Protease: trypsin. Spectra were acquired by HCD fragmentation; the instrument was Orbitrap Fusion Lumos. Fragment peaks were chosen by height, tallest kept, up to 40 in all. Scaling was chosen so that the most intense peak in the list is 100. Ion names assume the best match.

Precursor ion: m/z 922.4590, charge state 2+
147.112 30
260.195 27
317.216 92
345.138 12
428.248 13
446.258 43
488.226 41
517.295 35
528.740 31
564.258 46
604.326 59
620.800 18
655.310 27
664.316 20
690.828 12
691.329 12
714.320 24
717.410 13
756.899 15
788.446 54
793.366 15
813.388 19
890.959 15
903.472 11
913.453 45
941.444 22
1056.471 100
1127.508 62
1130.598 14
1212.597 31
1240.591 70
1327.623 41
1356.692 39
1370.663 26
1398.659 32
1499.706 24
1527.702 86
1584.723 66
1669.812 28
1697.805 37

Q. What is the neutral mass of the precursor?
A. Take the m/z, subtract 1.00728, multiply what remains by 2, and you get 1842.903 Da.

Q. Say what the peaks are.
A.
- y1, 147.112
- y2, 260.195
- y3, 317.216
- SAEG internal, 345.138
- y4-H2O, 428.248
- y4, 446.258
- b4, 488.226
- y5, 517.295
- b9²⁺, 528.740
- b10²⁺, 564.258
- y6, 604.326
- b11²⁺, 620.800
- b12-H2O²⁺, 655.310
- b12²⁺, 664.316
- b13-H2O²⁺, 690.828
- b13-H2O²⁺ 13C, 691.329
- b6, 714.320
- y7, 717.410
- y14²⁺, 756.899
- y8, 788.446
- b7, 813.388
- y9, 903.472
- prec-H2O²⁺, 913.453
- b8, 941.444
- b9, 1056.471
- b10, 1127.508
- y11, 1130.598
- a11, 1212.597
- b11, 1240.591
- b12, 1327.623
- y13, 1356.692
- a13, 1370.663
- b13, 1398.659
- a14, 1499.706
- b14, 1527.702
- b15, 1584.723
- a16, 1669.812
- b16, 1697.805

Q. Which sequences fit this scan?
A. MAERPEVQDALSAEGLK
ID confidence: 99%

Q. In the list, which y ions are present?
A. y1, y2, y3, y4, y5, y6, y7, y8, y9, y11, y13 and y14.

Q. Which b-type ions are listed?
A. b4, b6, b7, b8, b9, b10, b11, b12, b13, b14, b15 and b16.

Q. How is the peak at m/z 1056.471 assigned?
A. m/z 1056.471 is identified as b9, representing the first 9 residues (MAERPEVQD), charge 1+.

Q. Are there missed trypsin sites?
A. No.